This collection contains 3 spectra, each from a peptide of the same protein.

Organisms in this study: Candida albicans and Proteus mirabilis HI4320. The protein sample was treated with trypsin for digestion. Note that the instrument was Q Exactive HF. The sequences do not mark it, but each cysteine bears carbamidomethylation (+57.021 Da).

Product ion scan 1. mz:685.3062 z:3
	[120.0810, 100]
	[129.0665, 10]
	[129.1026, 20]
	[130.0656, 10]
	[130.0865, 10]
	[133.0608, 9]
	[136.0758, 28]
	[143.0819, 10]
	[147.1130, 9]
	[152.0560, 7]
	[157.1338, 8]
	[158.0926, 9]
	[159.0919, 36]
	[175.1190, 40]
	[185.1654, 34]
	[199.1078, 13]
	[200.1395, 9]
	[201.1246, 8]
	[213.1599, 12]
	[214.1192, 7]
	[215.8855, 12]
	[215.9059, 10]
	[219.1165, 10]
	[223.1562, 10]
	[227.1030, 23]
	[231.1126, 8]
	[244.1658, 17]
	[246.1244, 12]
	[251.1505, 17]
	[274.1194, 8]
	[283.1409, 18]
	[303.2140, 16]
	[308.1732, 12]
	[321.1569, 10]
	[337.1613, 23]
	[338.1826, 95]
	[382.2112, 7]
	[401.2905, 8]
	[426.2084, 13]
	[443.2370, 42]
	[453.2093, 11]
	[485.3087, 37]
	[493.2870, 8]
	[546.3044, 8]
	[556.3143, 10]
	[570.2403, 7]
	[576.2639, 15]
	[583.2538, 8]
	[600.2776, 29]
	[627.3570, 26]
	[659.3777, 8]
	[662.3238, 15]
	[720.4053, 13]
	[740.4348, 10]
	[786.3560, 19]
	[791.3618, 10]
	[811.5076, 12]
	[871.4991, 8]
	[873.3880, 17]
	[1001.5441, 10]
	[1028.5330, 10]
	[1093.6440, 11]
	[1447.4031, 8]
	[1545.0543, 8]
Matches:
#1 AQHPEVEDQFSWFDYR (confidence 99%)
Ion assignments:
mz,ion
120.0810,imm. F
136.0758,imm. Y
158.0926,y1-17
159.0919,imm. W
175.1190,y1
199.1078,internal-PE-28
227.1030,internal-PE
246.1244,internal-SW-28
274.1194,internal-SW
321.1569,y2-17
337.1613,b3
338.1826,y2
453.2093,y3
570.2403,internal-PEVED
583.2538,y4-17
600.2776,y4
662.3238,b6
786.3560,y5
791.3618,b7
873.3880,y6

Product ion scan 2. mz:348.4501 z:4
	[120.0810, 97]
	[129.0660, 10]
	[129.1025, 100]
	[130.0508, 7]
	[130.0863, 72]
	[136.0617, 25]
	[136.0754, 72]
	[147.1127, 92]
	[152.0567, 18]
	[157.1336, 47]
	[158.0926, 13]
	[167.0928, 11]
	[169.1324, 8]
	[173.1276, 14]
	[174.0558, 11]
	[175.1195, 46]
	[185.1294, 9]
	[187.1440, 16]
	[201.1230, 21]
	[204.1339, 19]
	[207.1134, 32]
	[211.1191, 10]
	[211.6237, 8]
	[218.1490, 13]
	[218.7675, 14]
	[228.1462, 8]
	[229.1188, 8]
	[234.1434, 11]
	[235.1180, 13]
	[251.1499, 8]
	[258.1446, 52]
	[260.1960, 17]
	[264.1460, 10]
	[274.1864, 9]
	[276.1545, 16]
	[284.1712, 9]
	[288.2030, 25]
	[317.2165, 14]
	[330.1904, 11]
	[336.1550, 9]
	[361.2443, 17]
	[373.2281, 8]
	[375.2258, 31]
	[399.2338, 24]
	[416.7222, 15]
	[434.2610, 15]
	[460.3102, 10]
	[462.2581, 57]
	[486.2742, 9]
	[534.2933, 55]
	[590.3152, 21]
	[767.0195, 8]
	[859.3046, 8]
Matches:
#1 ARPHQLEAIVEK (confidence 99%)
Ion assignments:
mz,ion
129.1025,y1-18
130.0863,y1-17
147.1127,y1
211.1191,b2-17
228.1462,b2
258.1446,y2-18
276.1545,y2
375.2258,y3
416.7222,b7^2
434.2610,a4
462.2581,b4
590.3152,b5

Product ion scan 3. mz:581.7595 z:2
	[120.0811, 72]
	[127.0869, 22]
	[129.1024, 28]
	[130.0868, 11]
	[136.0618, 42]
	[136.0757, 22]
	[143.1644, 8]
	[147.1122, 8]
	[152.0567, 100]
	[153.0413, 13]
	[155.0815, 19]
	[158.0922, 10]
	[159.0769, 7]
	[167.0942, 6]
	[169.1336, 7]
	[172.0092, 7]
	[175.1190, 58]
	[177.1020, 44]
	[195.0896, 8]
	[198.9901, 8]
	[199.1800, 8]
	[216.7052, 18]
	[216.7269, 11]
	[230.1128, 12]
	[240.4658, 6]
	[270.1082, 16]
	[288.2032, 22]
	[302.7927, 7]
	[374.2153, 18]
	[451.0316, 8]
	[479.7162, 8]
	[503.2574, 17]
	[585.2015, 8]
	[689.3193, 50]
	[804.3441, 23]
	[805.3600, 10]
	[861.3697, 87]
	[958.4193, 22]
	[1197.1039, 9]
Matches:
#1 GFPGDGEEAQR (confidence 99%)
Ion assignments:
mz,ion
120.0811,imm. F
127.0869,internal-PG-28
155.0815,internal-PG
158.0922,y1-17
175.1190,y1
177.1020,a2
270.1082,internal-PGD
374.2153,y3
479.7162,y9^2
503.2574,y4
689.3193,y6
804.3441,y7
861.3697,y8
958.4193,y9

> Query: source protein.
Exodeoxyribonuclease III (xthA, B4EXS8, Proteus mirabilis).

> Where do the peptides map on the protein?
ARPHQLEAIVEK (13-24), GFPGDGEEAQR (79-89), AQHPEVEDQFSWFDYR (201-216).

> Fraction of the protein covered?
That is 39 of 268 residues, so 15%.